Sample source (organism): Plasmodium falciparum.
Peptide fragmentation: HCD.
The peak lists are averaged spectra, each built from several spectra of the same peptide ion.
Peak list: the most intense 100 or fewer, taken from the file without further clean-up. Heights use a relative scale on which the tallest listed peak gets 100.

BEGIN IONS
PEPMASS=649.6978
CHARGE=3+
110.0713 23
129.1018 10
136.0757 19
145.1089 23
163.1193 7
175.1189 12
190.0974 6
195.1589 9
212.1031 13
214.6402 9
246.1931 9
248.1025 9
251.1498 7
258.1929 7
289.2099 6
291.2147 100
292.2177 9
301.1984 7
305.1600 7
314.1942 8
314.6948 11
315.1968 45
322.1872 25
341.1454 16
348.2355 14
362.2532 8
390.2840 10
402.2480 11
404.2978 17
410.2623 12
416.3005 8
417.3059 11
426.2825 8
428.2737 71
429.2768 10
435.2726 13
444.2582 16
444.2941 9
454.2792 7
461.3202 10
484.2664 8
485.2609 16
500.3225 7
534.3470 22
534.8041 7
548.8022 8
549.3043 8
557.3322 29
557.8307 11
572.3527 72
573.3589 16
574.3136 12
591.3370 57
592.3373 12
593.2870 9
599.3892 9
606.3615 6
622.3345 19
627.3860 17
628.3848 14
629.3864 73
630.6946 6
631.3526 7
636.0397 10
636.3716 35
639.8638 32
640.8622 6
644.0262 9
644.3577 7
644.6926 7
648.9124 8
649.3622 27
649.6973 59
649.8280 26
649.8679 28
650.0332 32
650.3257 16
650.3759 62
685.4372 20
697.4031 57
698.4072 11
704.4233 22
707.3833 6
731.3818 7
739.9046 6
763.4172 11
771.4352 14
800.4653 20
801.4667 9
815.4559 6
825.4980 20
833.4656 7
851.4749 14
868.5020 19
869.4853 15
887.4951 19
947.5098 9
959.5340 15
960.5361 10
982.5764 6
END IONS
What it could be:
#1 (itraq4)-LSVQIDSLNELYHK(itraq4) - secure
PTMs: an iTRAQ 4-plex tag on the N-terminus and an iTRAQ 4-plex tag on K14
Theoretical neutral mass: 1946.0717 Da
Matched intensity: 45%
Backbone bonds with an ion: 12 of 13
Residues the ladder does not order: S2-V3
Fragment matches: 110.0713 [H immonium] | 136.0757 [Y immonium] | 145.1089 [cleaved tag] | 214.6402 [y2 2+] | 258.1929 [b1] | 291.2147 [y1] | 292.2177 [y1 isotope] | 410.2623 [y2-H2O] | 416.3005 [a3] | 426.2825 [b3-H2O] | 428.2737 [y2] | 429.2768 [y2 isotope] | 444.2941 [b3] | 572.3527 [b4] | 573.3589 [b4 isotope] | 574.3136 [y8 2+] | 591.3370 [y3] | 592.3373 [y3 isotope] | 644.0262 [parent-NH3 3+] | 644.3577 [parent-NH3 3+ isotope] | 644.6926 [parent-NH3 3+ 2nd isotope] | 649.6973 [parent 3+] | 650.0332 [parent 3+ isotope] | 650.3759 [parent 3+ 2nd isotope] | 685.4372 [b5] | 704.4233 [y4] | 800.4653 [b6] | 801.4667 [b6 isotope] | 815.4559 [y5-H2O] | 833.4656 [y5] | 869.4853 [b7-H2O] | 887.4951 [b7] | 947.5098 [y6] | 982.5764 [b8-H2O]